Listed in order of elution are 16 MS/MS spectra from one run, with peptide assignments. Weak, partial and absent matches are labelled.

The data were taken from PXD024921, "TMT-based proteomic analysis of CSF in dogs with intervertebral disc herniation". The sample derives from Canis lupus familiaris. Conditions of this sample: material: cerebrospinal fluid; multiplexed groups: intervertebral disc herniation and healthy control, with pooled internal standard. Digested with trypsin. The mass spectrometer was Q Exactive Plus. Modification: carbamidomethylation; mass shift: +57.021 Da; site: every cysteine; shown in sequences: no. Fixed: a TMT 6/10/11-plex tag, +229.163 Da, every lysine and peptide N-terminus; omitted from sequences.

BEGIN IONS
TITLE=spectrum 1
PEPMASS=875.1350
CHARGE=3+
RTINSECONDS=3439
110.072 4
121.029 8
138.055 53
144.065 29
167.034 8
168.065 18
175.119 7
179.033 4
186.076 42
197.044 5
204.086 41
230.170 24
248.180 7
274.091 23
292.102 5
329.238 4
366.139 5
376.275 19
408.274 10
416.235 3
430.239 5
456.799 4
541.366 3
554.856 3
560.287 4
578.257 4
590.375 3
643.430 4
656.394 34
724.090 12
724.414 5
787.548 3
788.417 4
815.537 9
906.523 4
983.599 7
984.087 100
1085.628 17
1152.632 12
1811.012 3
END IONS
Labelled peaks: Y0++ (984.087) | HexNAc fragment oxonium (138.055) | HexNAc-H2O oxonium (186.076) | HexNAc oxonium (204.086) | Y0+++ (656.394) | HexNAc fragment oxonium (144.065) | cleaved tag (230.170) | NeuAc-H2O oxonium (274.091) | HexNAc-2H2O oxonium (168.065) | Y1++ (1085.628) | Y1+++ (724.090) | y12 (1152.632) | b3++ (408.274) | b3 (815.537) | y1 (175.119) | y4 (430.239) | HexHexNAc oxonium (366.139) | NeuAc oxonium (292.102) | b4++ (456.799) | b1 (329.238) | y8 (788.417) | b7++ (590.375) | a3 (787.548) | b6++ (554.856)
Proposed sequence: VKEPPVASTVAPASR + O-linked sugar of composition HexNAc1Hex1NeuAc1 (+656.228 Da) (site open) (confidence 90%)

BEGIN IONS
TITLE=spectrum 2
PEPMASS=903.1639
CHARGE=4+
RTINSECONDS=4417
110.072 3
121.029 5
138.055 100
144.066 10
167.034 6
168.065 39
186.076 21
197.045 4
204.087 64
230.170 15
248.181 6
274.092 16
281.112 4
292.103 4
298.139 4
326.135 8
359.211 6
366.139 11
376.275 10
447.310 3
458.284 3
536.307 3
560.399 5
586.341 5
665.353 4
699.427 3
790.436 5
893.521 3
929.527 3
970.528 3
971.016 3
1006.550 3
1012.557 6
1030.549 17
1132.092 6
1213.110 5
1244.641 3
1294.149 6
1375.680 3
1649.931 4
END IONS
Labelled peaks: HexNAc fragment oxonium (138.055) | HexNAc oxonium (204.087) | HexNAc-2H2O oxonium (168.065) | HexNAc-H2O oxonium (186.076) | Y1++ (1030.549) | NeuAc-H2O oxonium (274.092) | cleaved tag (230.170) | HexHexNAc oxonium (366.139) | y1 (376.275) | HexNAc fragment oxonium (144.066) | y6 (1012.557) | Y4++ (1294.149) | Y2++ (1132.092) | Y3++ (1213.110) | NeuAc oxonium (292.103) | y3 (665.353) | y2 (536.307) | imm(H) (110.072)
Proposed sequence: N(HexNAc4Hex4NeuAc1)LTWTPHIECK selected as M+1 (confidence 90%)
Molecular formula: C145[13C]8H244N24[15N]2O70S
Calculated monoisotopic mass: 3607.6262 Da
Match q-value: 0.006

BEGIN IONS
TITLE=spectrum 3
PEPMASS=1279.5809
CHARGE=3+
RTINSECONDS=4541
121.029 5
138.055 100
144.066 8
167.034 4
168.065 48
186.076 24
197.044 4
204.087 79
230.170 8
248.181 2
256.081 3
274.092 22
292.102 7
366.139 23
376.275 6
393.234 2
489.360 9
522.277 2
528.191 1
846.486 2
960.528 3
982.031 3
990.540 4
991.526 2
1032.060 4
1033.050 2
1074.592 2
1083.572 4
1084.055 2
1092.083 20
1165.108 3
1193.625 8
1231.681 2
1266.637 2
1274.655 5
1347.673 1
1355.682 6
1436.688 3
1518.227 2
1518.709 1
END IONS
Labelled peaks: HexNAc fragment oxonium (138.055) | HexNAc oxonium (204.087) | HexNAc-2H2O oxonium (168.065) | HexNAc-H2O oxonium (186.076) | HexHexNAc oxonium (366.139) | NeuAc-H2O oxonium (274.092) | Y1++ (1092.083) | y2 (489.360) | Y2++ (1193.625) | cleaved tag (230.170) | HexNAc fragment oxonium (144.066) | NeuAc oxonium (292.102) | Y4++ (1355.682) | y1 (376.275) | Y3++ (1274.655) | Y0++ (990.540) | Y1+Fuc++ (1165.108) | y6 (960.528) | Y5++ (1436.688) | y5 (846.486) | y9 (1231.681) | b2 (522.277) | b1 (393.234) | Hex2HexNAc oxonium (528.191)
Proposed sequence: YEN(HexNAc3Hex5Fuc1NeuAc1)LSAINNQDIK (confidence 90%)
Molecular formula: C152[13C]8H260N24[15N]2O80
Calculated monoisotopic mass: 3835.7285 Da
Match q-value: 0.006

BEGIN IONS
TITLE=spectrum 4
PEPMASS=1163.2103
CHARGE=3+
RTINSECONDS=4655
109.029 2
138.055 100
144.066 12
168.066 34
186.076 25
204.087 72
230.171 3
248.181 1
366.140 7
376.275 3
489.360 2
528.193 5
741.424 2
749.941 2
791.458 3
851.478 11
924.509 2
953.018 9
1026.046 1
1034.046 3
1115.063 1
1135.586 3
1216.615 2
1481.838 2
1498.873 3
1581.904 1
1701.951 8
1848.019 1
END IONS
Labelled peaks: HexNAc fragment oxonium (138.055) | HexNAc oxonium (204.087) | HexNAc-2H2O oxonium (168.066) | HexNAc-H2O oxonium (186.076) | HexNAc fragment oxonium (144.066) | Y1++ (851.478) | Y2++ (953.018) | Y1 (1701.951) | HexHexNAc oxonium (366.140) | Hex2HexNAc oxonium (528.193) | Y0 (1498.873) | y1 (376.275) | cleaved tag (230.171) | Y3++ (1034.046) | y2 (489.360) | Y0++ (749.941) | Y4++ (1115.063)
Proposed sequence: MFNTSSLLK carrying about 1988 Da of N-glycan of unsettled composition, taking the precursor as the M+1 isotope peak (confidence 90%)

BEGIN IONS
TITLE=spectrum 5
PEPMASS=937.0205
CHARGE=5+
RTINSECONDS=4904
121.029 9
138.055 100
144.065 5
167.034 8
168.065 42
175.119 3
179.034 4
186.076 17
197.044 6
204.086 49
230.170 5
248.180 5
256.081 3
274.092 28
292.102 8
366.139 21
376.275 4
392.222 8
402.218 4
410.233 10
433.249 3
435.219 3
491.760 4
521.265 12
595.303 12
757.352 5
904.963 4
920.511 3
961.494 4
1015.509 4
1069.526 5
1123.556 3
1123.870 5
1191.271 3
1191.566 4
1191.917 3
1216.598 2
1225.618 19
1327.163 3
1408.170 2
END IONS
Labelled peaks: HexNAc fragment oxonium (138.055) | HexNAc oxonium (204.086) | HexNAc-2H2O oxonium (168.065) | NeuAc-H2O oxonium (274.092) | HexHexNAc oxonium (366.139) | Y1++ (1225.618) | HexNAc-H2O oxonium (186.076) | NeuAc oxonium (292.102) | HexNAc fragment oxonium (144.065) | cleaved tag (230.170) | b2 (402.218) | b7++ (491.760) | Y2++ (1327.163) | y1 (175.119) | b6++ (435.219) | Y3++ (1408.170)
Proposed sequence: GDTHTQIMQGLGFNLTER with an N-glycan of about 2434 Da, composition not settled (confidence 90%)

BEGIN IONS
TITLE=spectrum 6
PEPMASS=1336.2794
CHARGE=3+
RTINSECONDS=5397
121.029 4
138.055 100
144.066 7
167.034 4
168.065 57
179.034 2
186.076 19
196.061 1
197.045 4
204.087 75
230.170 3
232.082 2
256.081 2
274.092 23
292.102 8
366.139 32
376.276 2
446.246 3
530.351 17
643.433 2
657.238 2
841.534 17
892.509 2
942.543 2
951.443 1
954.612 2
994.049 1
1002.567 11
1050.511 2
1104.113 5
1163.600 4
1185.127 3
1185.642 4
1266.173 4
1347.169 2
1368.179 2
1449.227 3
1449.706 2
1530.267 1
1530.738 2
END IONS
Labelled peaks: HexNAc fragment oxonium (138.055) | HexNAc oxonium (204.087) | HexNAc-2H2O oxonium (168.065) | HexHexNAc oxonium (366.139) | NeuAc-H2O oxonium (274.092) | HexNAc-H2O oxonium (186.076) | y3 (530.351) | y6 (841.534) | Y1++ (1002.567) | NeuAc oxonium (292.102) | HexNAc fragment oxonium (144.066) | Y2++ (1104.113) | cleaved tag (230.170) | b2 (446.246) | Y3++ (1185.127) | y4 (643.433) | y7 (954.612) | y1 (376.276) | HexHexNAcNeuAc oxonium (657.238)
Proposed sequence: TDN(HexNAc4Hex5NeuAc2)STVIPTLPGK selected as M+1 (confidence 90%)
Molecular formula: C158[13C]8H275N23[15N]2O86
Calculated monoisotopic mass: 4004.8123 Da
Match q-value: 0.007

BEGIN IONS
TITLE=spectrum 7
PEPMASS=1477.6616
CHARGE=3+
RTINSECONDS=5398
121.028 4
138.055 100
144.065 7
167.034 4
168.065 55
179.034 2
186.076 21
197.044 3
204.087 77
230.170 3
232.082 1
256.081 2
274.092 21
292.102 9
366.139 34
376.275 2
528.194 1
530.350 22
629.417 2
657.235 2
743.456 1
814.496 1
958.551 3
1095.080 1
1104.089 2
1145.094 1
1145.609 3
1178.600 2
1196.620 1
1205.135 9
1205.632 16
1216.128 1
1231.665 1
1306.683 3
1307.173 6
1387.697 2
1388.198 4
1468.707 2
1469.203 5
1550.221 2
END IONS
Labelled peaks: HexNAc fragment oxonium (138.055) | HexNAc oxonium (204.087) | HexNAc-2H2O oxonium (168.065) | HexHexNAc oxonium (366.139) | y3 (530.350) | HexNAc-H2O oxonium (186.076) | Y1++ M+1 (1205.632) | Y1++ (1205.135) | HexNAc fragment oxonium (144.065) | Y4++ M+1 (1469.203) | Y3++ M+1 (1388.198) | cleaved tag (230.170) | y8 (958.551) | y1 (376.275) | y4 (629.417) | Y3++ (1387.697) | Y4++ (1468.707) | Hex2HexNAc oxonium (528.194) | y10 (1231.665) | y5 (743.456) | y6 (814.496)
Proposed sequence: NSSLCALCIGSANVPGK with an N-glycan of about 2223 Da, composition not settled, taking the precursor as the M+2 isotope peak (confidence 90%)

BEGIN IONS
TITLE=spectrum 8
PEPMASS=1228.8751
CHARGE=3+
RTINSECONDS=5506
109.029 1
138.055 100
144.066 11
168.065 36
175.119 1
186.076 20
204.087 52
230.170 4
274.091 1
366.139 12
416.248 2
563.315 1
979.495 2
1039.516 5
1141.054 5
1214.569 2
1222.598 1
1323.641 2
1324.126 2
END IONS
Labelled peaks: HexNAc fragment oxonium (138.055) | HexNAc oxonium (204.087) | HexNAc-2H2O oxonium (168.065) | HexNAc-H2O oxonium (186.076) | HexHexNAc oxonium (366.139) | HexNAc fragment oxonium (144.066) | Y2++ (1141.054) | Y1++ (1039.516) | cleaved tag (230.170) | b1 (416.248) | b2 (563.315) | y1 (175.119)
Proposed sequence: WFTSGLASNSSWFR plus an N-glycan near 1810 Da; its composition is open (confidence 90%)

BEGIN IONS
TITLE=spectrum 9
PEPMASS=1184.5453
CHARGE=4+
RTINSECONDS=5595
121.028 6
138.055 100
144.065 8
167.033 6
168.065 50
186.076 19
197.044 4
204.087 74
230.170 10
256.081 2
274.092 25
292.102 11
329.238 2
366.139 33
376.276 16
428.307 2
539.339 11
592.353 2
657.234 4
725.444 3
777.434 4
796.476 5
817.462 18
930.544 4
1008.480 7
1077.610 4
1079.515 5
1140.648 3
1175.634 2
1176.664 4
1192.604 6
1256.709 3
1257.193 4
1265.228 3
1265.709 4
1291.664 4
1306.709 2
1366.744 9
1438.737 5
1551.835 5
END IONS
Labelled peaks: -
Proposed sequence: not identified

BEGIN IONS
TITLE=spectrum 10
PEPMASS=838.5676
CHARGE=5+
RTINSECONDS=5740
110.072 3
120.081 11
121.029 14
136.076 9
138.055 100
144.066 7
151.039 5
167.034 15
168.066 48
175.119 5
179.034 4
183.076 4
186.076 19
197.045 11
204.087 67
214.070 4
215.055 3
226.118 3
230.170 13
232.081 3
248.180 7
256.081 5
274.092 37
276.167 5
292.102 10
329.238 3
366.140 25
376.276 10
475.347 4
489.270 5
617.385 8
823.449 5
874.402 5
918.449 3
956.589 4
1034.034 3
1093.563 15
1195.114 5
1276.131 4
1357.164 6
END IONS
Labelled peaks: HexNAc fragment oxonium (138.055) | HexNAc oxonium (204.087) | HexNAc-2H2O oxonium (168.066) | NeuAc-H2O oxonium (274.092) | HexHexNAc oxonium (366.140) | HexNAc-H2O oxonium (186.076) | Y1++ (1093.563) | cleaved tag (230.170) | NeuAc oxonium (292.102) | HexNAc fragment oxonium (144.066) | Y4++ (1357.164) | b2 (489.270) | y2 (276.167) | Y2++ (1195.114) | y1 (175.119) | b5 (874.402) | Y3++ (1276.131) | internal-PQ (226.118) | b1 (329.238)
Proposed sequence: VCPQCPLLAPLN(HexNAc4Hex5NeuAc2)DTR selected as M+1 (confidence 90%)
Molecular formula: C166[13C]4H280N29[15N]O86S2
Calculated monoisotopic mass: 4186.8005 Da
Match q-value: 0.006
Protein: Alpha-2-HS-glycoprotein (AHSG, A0A8C0P2U0)
Location: 145-159
Taxon: Canis lupus

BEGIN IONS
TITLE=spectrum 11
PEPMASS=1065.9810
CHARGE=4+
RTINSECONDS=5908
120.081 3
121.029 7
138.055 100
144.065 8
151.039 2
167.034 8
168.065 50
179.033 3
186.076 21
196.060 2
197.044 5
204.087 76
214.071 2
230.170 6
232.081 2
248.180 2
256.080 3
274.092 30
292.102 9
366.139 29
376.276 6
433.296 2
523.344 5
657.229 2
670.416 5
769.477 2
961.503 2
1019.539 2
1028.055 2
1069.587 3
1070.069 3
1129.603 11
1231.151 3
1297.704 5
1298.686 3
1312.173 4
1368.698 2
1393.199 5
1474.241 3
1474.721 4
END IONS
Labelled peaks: HexNAc fragment oxonium (138.055) | HexNAc oxonium (204.087) | HexNAc-2H2O oxonium (168.065) | NeuAc-H2O oxonium (274.092) | HexHexNAc oxonium (366.139) | HexNAc-H2O oxonium (186.076) | Y1++ (1129.603) | NeuAc oxonium (292.102) | HexNAc fragment oxonium (144.065) | cleaved tag (230.170) | y1 (376.276) | y10 (1297.704) | y2 (523.344) | y3 (670.416) | Y4++ (1393.199) | Y3++ (1312.173) | Y5++ (1474.241) | imm(F) (120.081) | Y2++ (1231.151) | Y0++ (1028.055) | y4 (769.477) | b12-NH3 (1368.698) | HexHexNAcNeuAc oxonium (657.229)
Proposed sequence: EN(HexNAc4Hex5NeuAc2)LTAPGSASEVFFK selected as M+1 (confidence 90%)
Molecular formula: C172[13C]8H285N25[15N]2O89
Calculated monoisotopic mass: 4258.8814 Da
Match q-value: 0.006

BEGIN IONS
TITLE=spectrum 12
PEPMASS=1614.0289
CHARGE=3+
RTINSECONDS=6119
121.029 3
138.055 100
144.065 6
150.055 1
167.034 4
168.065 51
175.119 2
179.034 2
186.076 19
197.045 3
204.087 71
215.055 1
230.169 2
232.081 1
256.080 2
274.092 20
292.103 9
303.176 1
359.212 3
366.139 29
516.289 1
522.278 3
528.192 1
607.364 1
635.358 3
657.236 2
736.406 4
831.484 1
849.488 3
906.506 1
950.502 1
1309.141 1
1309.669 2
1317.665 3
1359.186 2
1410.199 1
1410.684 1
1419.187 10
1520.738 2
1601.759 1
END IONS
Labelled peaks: -
Proposed sequence: no reliable match

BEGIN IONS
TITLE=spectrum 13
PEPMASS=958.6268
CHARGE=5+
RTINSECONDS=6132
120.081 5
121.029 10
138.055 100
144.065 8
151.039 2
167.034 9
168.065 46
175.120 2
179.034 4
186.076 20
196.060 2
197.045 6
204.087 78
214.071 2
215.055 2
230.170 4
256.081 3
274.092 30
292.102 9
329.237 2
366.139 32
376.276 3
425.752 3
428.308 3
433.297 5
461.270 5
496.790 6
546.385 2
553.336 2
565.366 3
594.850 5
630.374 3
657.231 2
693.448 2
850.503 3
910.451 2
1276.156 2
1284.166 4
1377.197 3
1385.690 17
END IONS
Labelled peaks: HexNAc fragment oxonium (138.055) | HexNAc oxonium (204.087) | HexNAc-2H2O oxonium (168.065) | HexHexNAc oxonium (366.139) | NeuAc-H2O oxonium (274.092) | HexNAc-H2O oxonium (186.076) | Y1++ (1385.690) | NeuAc oxonium (292.102) | HexNAc fragment oxonium (144.065) | b8++ (496.790) | imm(F) (120.081) | b7++ (461.270) | b10-H2O++ (594.850) | Y0++ (1284.166) | cleaved tag (230.170) | b6++ (425.752) | b2 (428.308) | b6 (850.503) | b11-H2O++ (630.374) | b3 (565.366) | HexHexNAcNeuAc oxonium (657.231) | b1 (329.237) | b9++ (553.336) | y1 (175.120)
Proposed sequence: VVHAVDAALTAFNAQSNGSYFR plus an N-glycan near 2222 Da; its composition is open (confidence 90%)

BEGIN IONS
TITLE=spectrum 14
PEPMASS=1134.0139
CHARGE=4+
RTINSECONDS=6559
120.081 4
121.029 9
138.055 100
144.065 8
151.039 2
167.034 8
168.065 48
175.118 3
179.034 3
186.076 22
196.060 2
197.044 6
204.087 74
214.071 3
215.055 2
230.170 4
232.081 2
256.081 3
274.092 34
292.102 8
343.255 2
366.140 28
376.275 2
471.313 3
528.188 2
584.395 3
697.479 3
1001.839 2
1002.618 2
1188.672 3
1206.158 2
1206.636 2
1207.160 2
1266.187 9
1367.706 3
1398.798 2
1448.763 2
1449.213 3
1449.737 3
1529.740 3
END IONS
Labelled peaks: HexNAc fragment oxonium (138.055) | HexNAc oxonium (204.087) | HexNAc-2H2O oxonium (168.065) | NeuAc-H2O oxonium (274.092) | HexHexNAc oxonium (366.140) | HexNAc-H2O oxonium (186.076) | Y1++ (1266.187) | NeuAc oxonium (292.102) | HexNAc fragment oxonium (144.065) | cleaved tag (230.170) | imm(F) (120.081) | y1 (175.118) | b2 (471.313) | Y2++ (1367.706) | b3 (584.395) | b9 (1188.672) | b4 (697.479) | b11 (1398.798) | b1 (343.255) | Y3++ (1448.763) | Hex2HexNAc oxonium (528.188) | b7 (1002.618)
Proposed sequence: IQLLSFAGEPLPQN(HexNAc4Hex5NeuAc2)SSLER (confidence 90%)
Molecular formula: C185[13C]4H307N32[15N]O93
Calculated monoisotopic mass: 4532.0412 Da
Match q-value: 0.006

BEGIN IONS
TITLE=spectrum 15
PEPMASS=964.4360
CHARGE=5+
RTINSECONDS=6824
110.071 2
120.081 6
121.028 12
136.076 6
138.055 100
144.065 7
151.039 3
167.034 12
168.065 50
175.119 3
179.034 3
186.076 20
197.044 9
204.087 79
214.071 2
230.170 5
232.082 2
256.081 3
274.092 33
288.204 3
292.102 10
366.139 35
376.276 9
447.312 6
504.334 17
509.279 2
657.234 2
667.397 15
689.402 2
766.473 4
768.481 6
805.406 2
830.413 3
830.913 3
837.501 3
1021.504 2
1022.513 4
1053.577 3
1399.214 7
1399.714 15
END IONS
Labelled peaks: -
Proposed sequence: unidentified

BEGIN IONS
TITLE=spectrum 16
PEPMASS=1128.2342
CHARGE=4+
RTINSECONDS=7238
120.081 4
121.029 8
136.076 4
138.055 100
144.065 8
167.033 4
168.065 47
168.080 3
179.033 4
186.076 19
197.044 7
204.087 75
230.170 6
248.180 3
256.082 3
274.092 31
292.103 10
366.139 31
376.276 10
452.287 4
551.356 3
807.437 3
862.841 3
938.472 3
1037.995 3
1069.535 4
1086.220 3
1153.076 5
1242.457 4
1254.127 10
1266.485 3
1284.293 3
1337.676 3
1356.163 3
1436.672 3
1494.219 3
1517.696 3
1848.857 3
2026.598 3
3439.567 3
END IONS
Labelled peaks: -
Proposed sequence: none found